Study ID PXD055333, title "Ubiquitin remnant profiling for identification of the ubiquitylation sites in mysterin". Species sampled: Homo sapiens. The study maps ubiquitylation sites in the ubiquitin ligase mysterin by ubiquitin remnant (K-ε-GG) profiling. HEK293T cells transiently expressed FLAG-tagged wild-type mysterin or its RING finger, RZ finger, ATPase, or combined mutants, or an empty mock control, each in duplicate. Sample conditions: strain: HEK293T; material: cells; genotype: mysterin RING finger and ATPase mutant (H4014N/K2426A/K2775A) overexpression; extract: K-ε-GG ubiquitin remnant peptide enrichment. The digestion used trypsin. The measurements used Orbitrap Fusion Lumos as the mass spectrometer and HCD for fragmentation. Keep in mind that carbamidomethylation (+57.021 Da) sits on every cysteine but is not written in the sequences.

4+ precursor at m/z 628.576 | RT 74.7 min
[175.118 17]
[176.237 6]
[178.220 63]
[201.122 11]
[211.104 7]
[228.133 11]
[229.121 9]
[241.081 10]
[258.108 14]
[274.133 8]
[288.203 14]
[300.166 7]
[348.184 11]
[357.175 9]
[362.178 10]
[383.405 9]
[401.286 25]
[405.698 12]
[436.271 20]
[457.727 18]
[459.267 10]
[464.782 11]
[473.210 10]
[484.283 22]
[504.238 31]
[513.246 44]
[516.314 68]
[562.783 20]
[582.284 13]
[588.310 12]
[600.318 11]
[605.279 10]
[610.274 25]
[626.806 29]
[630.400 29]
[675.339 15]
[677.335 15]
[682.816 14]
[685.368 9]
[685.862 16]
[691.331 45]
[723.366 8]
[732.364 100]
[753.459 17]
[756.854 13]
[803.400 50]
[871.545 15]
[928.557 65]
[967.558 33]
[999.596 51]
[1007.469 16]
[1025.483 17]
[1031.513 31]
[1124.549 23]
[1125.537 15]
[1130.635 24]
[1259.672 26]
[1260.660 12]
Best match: ATHYHLSSQVQEMAGK(gg)IDLLR (high, 99%)
Mods: a diglycine remnant of ubiquitin on K16 | Calculated monoisotopic mass: 2510.2700 Da | Cleavages seen: 15 of 20 | Organism: Homo sapiens
What each peak is:
175.118 → y1
201.122 → int. LS
228.133 → int. QV
258.108 → int. QE
288.203 → y2
300.166 → int. GK(gg)
357.175 → int. VQE
362.178 → b6²⁺
401.286 → y3
405.698 → b7²⁺
436.271 → y6²⁺
464.782 → y7²⁺
473.210 → b4
504.238 → b9-H2O²⁺
513.246 → b9²⁺
516.314 → y4
562.783 → b10²⁺
610.274 → b5
626.806 → b11²⁺
682.816 → b12-NH3²⁺
685.368 → y11-H2O²⁺
685.862 → y11-NH3²⁺
691.331 → b12²⁺
723.366 → b6
756.854 → b13²⁺
871.545 → y6
928.557 → y7
999.596 → y8
1007.469 → b9-H2O
1025.483 → b9
1124.549 → b10
1130.635 → y9
1259.672 → y10